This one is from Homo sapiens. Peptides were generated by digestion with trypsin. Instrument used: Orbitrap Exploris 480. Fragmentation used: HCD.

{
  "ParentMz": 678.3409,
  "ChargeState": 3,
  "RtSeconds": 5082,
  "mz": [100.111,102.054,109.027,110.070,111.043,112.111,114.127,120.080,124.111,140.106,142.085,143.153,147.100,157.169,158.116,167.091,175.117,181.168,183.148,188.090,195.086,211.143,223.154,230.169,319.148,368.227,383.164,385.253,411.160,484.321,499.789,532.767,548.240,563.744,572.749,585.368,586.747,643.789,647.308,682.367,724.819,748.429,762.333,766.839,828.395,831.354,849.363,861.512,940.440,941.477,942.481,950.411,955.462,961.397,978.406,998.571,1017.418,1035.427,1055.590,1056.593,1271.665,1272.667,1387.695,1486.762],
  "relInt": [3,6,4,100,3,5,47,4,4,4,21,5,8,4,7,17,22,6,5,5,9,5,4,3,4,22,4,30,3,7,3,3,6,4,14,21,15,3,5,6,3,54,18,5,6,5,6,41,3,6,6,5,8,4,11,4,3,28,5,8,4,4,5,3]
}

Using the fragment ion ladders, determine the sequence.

Precursor m/z = 678.3409, charge = 3+, neutral mass = 2032.001 Da.

y ladder as read from the C-terminus, with water plus a proton (19.018) as the base:
y1 175.117: +156.099 = R
y3 385.253: +210.136 = a gap consistent with L/I + P
y4 484.321: +99.068 = V
y5 585.368: +101.047 = T
y6 748.429: +163.061 = Y
y7 861.512: +113.083 = L/I
y8 998.571: +137.059 = H
y9 1055.590: +57.019 = G
y11 1271.665: +216.075 = a gap consistent with D + T, or E + S
Beyond the last y ion, up to the whole peptide (MH+): 761.34 = a gap, not read here

The b-ion series, read from the N-terminus, with a start of 1.007 (one proton):
b1 548.240: +547.233 = Y(+79.97) with the terminal +304.21
b2 647.308: +99.068 = V
b3 762.333: +115.025 = D
b4 849.363: +87.030 = S
b5 978.406: +129.043 = E
b6 1035.427: +57.021 = G

Putting the steps together: (tmtpro)-Y(ph)VDSEGHLYTV{210.136}R. This is not a full sequence. L is written for L/I.

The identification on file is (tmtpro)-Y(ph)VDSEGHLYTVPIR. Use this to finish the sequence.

210.136 Da is PI, whose residues add up to 210.137.
Whole peptide: calculated 2031.999 Da, measured 2032.001.

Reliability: 99%
Peaks accounted for:
110.07 imm(H)
748.43 y6
861.51 y7
385.25 y3
1035.43 b6
368.23 y3-17
175.12 y1
585.37 y5
762.33 b3
167.09 int(GH-28)
586.75 b7^2
978.41 b5
195.09 int(GH)
484.32 y4
102.05 imm(E)
849.36 b4
548.24 b1
183.15 int(PI-28)
211.14 int(PI)
1055.59 y9
647.31 b2
831.35 b4-18
950.41 a5
998.57 y8
1272.67 y11 13C
1271.67 y11
411.16 int(SEGH)
1017.42 b6-18
724.82 b9^2
499.79 y8^2